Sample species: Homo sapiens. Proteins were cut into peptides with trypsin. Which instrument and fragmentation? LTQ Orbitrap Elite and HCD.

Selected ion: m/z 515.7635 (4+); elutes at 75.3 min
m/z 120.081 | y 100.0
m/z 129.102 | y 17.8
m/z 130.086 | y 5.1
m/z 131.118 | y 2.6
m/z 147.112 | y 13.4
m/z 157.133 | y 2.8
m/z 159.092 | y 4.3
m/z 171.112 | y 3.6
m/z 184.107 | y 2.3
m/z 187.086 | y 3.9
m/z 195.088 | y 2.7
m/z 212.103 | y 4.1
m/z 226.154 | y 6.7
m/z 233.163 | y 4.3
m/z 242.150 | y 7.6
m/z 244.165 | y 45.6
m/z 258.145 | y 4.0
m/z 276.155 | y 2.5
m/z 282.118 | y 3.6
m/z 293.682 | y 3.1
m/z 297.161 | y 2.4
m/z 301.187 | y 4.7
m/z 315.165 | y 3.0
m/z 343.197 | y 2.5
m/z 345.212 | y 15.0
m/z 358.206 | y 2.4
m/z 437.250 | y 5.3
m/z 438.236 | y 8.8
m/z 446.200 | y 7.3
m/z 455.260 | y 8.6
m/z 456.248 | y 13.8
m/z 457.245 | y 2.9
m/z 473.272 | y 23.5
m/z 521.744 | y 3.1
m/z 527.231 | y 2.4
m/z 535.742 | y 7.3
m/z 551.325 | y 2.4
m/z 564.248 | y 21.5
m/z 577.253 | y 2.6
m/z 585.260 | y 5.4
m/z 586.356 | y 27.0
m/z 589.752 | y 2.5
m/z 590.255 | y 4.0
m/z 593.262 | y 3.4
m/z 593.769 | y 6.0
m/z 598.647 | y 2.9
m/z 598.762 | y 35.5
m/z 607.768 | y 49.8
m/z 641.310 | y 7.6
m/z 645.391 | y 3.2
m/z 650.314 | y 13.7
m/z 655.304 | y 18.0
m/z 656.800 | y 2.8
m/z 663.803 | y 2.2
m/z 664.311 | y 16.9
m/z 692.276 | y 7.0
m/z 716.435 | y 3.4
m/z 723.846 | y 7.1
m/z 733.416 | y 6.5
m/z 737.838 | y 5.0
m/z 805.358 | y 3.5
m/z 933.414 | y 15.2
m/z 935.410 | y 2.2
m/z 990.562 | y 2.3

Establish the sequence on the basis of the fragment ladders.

The 4+ precursor ion, m/z 515.7635, has neutral mass 2059.025 Da.

From the C-terminus, the y series, with water plus one proton (19.018) as its origin:
y1 147.112: +128.094 = K
y2 244.165: +97.053 = P
y3 345.212: +101.047 = T
y4 473.272: +128.060 = Q
y5 586.356: +113.084 = L/I
y6 733.416: +147.060 = F
y 990.562: +257.146 = maybe E + K, or R + T; order not shown
The gap from the last y ion to the whole peptide (MH+) is 1069.47, which corresponds to a gap, left open

b ladder as read from the N-terminus, with a proton (1.007) as the base:
b 315.165: +314.158 = maybe K + W, or Q + W; order not shown
b 446.200: +131.035 = M
b 577.253: +131.053 = M
b 692.276: +115.023 = D
b 805.358: +113.082 = L/I
b 933.414: +128.056 = Q

Between the cleavages of b 933.414 and y 990.562, by the precursor mass: 137.06 = H

These singly charged ions give only part of the sequence: [314.158]MMDLQH[257.146]FLQTPK. Leu and Ile weigh the same, so both are written L.

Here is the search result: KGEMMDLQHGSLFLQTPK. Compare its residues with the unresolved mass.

KGE weighs 314.159, for the gap of 314.158.
GSL weighs 257.138, for the gap of 257.146.
Calculated mass 2059.023 Da; observed 2059.025 Da.

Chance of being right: 99%
Assignments: immonium F = 120.081, b11++ = 607.768, y2 = 244.165, b11-H2O++ = 598.762, y5 = 586.356, y4 = 473.272, b10++ = 564.248, b12-H2O++ = 655.304, y1-H2O = 129.102, b12++ = 664.311, b8 = 933.414, y3 = 345.212, y4-NH3 = 456.248, y1 = 147.112, y4-H2O = 455.260, int(LQ) = 242.150, b9++ = 535.742, b4 = 446.200, b6 = 692.276, y2-H2O = 226.154, y6 = 733.416, y1-NH3 = 130.086, b13++ = 737.838, int(GSL) = 258.145, int(HGS) = 282.118, b7 = 805.358, y5++ = 293.682, b3 = 315.165, int(HG) = 195.088, b5 = 577.253, int(LQT) = 343.197, b9-NH3++ = 527.231, b3-H2O = 297.161, y6-H2O++ = 358.206, y9 = 990.562